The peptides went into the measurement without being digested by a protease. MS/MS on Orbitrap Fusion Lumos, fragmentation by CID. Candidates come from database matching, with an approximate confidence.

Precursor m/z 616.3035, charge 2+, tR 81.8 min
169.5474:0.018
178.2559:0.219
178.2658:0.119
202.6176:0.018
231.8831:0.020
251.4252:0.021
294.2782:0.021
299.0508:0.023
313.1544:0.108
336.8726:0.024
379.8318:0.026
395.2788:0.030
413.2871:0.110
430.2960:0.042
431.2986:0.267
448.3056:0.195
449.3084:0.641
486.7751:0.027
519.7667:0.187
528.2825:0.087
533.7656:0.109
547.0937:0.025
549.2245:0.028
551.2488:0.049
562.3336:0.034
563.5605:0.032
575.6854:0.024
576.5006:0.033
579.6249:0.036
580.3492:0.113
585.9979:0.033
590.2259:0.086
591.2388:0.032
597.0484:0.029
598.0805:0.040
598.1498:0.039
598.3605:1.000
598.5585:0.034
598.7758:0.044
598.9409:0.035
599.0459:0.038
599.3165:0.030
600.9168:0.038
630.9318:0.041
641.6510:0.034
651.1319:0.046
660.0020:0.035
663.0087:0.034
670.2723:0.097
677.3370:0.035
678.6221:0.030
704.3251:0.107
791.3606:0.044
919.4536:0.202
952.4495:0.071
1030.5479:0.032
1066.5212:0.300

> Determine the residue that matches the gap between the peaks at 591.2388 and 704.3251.
The step is 113.0863; leucine or isoleucine (L/I) has residue mass 113.0841 and matches it.

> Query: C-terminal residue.
F, phenylalanine.

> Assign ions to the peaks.
313.1544 y2 +FF, 528.2825 y4 +SK, 591.2388 b5, 704.3251 b6 +I, 791.3606 b7 +S, 919.4536 b8 +K, 1066.5212 b9 +F, 533.7656 b9++

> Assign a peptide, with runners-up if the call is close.
AEQDFISKFF
ID confidence: 99%

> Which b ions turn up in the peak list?
b5, b6, b7, b8 and b9.